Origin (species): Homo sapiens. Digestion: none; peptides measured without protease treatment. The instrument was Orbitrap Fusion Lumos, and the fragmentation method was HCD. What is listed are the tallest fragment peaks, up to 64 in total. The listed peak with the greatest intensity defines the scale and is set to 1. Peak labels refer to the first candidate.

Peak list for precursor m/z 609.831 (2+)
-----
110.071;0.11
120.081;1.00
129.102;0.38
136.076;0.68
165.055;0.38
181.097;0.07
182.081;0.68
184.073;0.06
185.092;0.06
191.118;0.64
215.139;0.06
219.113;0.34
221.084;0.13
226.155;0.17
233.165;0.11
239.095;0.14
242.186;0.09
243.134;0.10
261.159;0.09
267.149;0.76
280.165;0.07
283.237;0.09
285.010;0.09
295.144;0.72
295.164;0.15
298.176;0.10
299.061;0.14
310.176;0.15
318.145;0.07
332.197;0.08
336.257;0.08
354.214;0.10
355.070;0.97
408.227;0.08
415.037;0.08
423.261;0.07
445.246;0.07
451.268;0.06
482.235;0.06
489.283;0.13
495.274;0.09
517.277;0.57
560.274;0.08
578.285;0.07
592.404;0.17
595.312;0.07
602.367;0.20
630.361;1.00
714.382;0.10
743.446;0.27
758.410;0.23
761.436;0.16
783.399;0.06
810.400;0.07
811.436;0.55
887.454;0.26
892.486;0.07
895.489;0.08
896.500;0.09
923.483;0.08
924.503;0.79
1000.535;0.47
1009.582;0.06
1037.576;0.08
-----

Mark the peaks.
120.081: immonium F; 630.361: internal PKGAYI; 924.503: b8; 267.149: a2; 295.144: b2; 136.076: immonium Y; 182.081: y1; 517.277: internal PKGAY; 811.436: y7; 761.436: b7; 295.164: y2; 354.214: internal PKGA; 714.382: y6; 896.500: a8; 408.227: b3; 1037.576: b9; 1009.582: a9

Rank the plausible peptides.
FFLPKGAYIY, 99%

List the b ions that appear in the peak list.
b2, b3, b7, b8 and b9.